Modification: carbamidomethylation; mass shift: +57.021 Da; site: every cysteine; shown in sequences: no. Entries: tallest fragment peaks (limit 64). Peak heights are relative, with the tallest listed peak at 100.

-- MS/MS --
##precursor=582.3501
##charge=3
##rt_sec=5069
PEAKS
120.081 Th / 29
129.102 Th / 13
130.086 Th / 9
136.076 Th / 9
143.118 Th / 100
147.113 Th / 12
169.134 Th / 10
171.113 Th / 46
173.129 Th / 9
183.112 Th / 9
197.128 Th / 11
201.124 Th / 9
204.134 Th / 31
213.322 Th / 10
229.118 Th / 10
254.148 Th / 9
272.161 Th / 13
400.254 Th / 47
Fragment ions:
| m/z | ion |
|---|---|
| 147.113 | y1 |
| 204.134 | y2 |
| 400.254 | y4 |
| 171.113 | b2 |
| 129.102 | y1-H2O |
| 130.086 | y1-NH3 |
| 143.118 | a2 |
| 169.134 | int PV-CO |
| 173.129 | int LS-CO |
| 183.112 | int LS-H2O |
| 197.128 | int PV |
| 201.124 | int LS |
| 254.148 | int PVG |
| 272.161 | int LSA |
Sequences that fit:
1. AVLSALVHDVQVLPVGK	90%
Mods: none | Elemental formula: C80H137N21O22 | Calculated monoisotopic mass: 1744.0247 Da | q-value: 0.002 | Stretches of unproven order: A1-V2, L3-L13, P14-V15

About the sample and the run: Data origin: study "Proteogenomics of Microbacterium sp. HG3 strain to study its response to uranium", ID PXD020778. The sample comes from Microbacterium sp. The digesting enzyme was trypsin. The data come from Q Exactive HF.